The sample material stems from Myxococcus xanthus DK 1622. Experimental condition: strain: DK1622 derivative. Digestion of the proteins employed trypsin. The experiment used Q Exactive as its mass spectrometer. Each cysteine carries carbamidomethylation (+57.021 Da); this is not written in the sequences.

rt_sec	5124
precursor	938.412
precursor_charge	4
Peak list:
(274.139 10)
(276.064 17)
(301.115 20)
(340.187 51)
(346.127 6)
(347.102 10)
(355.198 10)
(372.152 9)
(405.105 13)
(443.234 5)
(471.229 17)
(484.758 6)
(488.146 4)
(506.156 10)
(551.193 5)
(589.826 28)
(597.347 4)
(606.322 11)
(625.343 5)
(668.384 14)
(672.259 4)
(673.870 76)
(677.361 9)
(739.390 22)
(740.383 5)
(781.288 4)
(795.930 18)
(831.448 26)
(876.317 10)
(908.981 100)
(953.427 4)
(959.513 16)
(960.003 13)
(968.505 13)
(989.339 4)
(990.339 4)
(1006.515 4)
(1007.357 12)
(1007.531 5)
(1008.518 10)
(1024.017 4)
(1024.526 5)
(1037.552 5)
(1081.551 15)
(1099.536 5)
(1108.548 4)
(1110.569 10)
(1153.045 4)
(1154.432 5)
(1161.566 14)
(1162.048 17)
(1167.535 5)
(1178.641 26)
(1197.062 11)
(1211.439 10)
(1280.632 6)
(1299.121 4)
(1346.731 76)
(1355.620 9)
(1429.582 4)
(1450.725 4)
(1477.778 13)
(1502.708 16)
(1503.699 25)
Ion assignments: 908.98: y16^2+; 1346.73: y12; 673.87: y12^2+; 340.19: int(PEL); 589.83: y10^2+; 831.45: y7; 1178.64: y10; 739.39: y13^2+; 301.12: b3; 795.93: y14^2+; 276.06: int(CD); 471.23: int(PELM); 959.51: y17^2+; 1081.55: y19^2+; 668.38: y6; 1161.57: y20^2+; 1477.78: y13; 968.51: y8; 405.11: int(CDE); 1007.36: b10; 606.32: y16^3+; 1197.06: y21^2+; 506.16: int(CDET); 1211.44: b12; 876.32: b9; 347.10: int(ACD); 372.15: b4; 346.13: int(DET); 484.76: y8^2+; 1024.53: y18^2+ isotope; 625.34: y11^2+; 1154.43: b11; 990.34: b10-NH3; 597.35: y5; 989.34: b10-H2O; 1153.05: y20-NH3^2+; 672.26: b7; 1299.12: y23^2+; 1024.02: y18^2+
Top hit: DQGAGDQGM(ox)MFGFACDETPELMPAPIHYAHAITR, moderate, 80% or DQGAGDQGMM(ox)FGFACDETPELMPAPIHYAHAITR, very weak, 10%
Observed mass: 3749.619 Da